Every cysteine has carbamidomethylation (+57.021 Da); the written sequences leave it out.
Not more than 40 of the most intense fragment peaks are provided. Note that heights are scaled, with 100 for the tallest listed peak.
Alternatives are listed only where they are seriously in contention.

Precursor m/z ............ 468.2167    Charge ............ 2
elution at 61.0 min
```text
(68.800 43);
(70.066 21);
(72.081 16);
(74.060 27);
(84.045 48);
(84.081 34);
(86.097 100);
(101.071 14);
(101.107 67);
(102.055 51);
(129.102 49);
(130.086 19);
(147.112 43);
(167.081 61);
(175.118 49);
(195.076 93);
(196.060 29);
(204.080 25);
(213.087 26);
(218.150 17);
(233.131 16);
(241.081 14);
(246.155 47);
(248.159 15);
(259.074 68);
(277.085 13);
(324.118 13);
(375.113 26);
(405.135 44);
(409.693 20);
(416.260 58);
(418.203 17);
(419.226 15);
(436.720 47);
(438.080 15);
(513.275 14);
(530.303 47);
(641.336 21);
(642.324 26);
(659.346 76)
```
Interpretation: EM[Oxidation]ENGLAR - secure, 99%
PTMs: oxidation on M2
Formula: C36H62N12O15S
Matched intensity: 45%
Cleavages seen: 5 of 7
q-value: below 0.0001
Protein: hexokinase (hk1, Q7ZUM3)
Neutral mass: 934.419 Da
Residues the ladder does not order: E1-M2, G5-L6
Assignments: 84.05 Imm-E-H2O; 86.10 Imm-L/I; 102.06 a1; 175.12 y1; 213.09 b2-CH4SO; 246.16 y2; 259.07 b2-H2O; 277.09 b2; 416.26 y4; 513.28 y5-NH3; 530.30 y5; 641.34 y6-H2O; 642.32 y6-NH3; 659.35 y6

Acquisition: The sample material stems from Danio rerio. Recorded for this sample: material: whole brain homogenate. The protein sample was treated with trypsin for digestion. These spectra were measured on Q Exactive.